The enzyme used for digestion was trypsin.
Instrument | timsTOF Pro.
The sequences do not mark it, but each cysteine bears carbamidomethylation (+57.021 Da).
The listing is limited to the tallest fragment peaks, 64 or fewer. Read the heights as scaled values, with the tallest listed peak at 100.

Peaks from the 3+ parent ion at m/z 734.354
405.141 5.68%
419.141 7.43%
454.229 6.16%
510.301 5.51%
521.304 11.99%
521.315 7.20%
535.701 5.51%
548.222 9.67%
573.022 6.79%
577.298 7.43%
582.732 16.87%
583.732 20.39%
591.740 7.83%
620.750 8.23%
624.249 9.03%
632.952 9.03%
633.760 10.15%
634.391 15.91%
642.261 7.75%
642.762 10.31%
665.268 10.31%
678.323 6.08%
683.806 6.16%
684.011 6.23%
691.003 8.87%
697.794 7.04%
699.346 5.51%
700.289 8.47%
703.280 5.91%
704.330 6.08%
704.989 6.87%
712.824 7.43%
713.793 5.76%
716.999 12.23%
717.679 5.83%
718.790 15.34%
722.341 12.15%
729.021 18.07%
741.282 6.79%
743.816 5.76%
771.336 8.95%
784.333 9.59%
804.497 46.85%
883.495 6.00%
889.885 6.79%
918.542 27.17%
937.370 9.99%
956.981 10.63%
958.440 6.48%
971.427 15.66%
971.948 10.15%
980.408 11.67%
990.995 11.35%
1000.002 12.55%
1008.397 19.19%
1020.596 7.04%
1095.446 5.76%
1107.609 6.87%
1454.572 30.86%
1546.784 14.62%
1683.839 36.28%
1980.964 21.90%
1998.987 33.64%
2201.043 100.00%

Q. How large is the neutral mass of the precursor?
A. Neutral mass: 2200.040 Da; formula: (m/z − 1.00728) × 3.

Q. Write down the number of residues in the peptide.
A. Peptide length = 20 residues.

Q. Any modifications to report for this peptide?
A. No, nothing to report.

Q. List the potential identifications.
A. {"DSSEVHTHDSSTNGLINFLK": "99%"}

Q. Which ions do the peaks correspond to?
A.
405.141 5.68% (unassigned)
419.141 7.43% (b4)
454.229 6.16% (unassigned)
510.301 5.51% (y9 2+)
521.304 11.99% (y4)
521.315 7.20% (unassigned)
535.701 5.51% (unassigned)
548.222 9.67% (b10 2+)
573.022 6.79% (unassigned)
577.298 7.43% (unassigned)
582.732 16.87% (b11-H2O 2+)
583.732 20.39% (unassigned)
591.740 7.83% (b11 2+)
620.750 8.23% (unassigned)
624.249 9.03% (unassigned)
632.952 9.03% (unassigned)
633.760 10.15% (unassigned)
634.391 15.91% (y5)
642.261 7.75% (b12 2+)
642.762 10.31% (b12 2+ isotope)
665.268 10.31% (unassigned)
678.323 6.08% (unassigned)
683.806 6.16% (unassigned)
684.011 6.23% (unassigned)
691.003 8.87% (unassigned)
697.794 7.04% (unassigned)
699.346 5.51% (unassigned)
700.289 8.47% (unassigned)
703.280 5.91% (unassigned)
704.330 6.08% (unassigned)
704.989 6.87% (unassigned)
712.824 7.43% (unassigned)
713.793 5.76% (unassigned)
716.999 12.23% (unassigned)
717.679 5.83% (unassigned)
718.790 15.34% (b14-H2O 2+)
722.341 12.15% (unassigned)
729.021 18.07% (unassigned)
741.282 6.79% (unassigned)
743.816 5.76% (unassigned)
771.336 8.95% (unassigned)
784.333 9.59% (b15 2+)
804.497 46.85% (y7)
883.495 6.00% (unassigned)
889.885 6.79% (unassigned)
918.542 27.17% (y8)
937.370 9.99% (unassigned)
956.981 10.63% (unassigned)
958.440 6.48% (unassigned)
971.427 15.66% (b18 2+)
971.948 10.15% (unassigned)
980.408 11.67% (a9)
990.995 11.35% (y18-H2O 2+)
1000.002 12.55% (y18 2+)
1008.397 19.19% (b9)
1020.596 7.04% (unassigned)
1095.446 5.76% (b10)
1107.609 6.87% (unassigned)
1454.572 30.86% (b14)
1546.784 14.62% (y14)
1683.839 36.28% (y15)
1980.964 21.90% (y18-H2O)
1998.987 33.64% (y18)
2201.043 100.00% (precursor)

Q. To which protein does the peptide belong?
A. Glucose-6-phosphate isomerase (gpia, A0A8C7PFP7, Oncorhynchus mykiss), residues 555 to 574 (not unique: other genes encoding it, 1).

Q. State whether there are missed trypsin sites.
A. There are none.

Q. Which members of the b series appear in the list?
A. b4, b9, b10, b11, b12, b14, b15 and b18.

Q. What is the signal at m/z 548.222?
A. The peak at m/z 548.222 is assigned to b10 2+, which represents the first 10 residues (DSSEVHTHDS), charge 2+.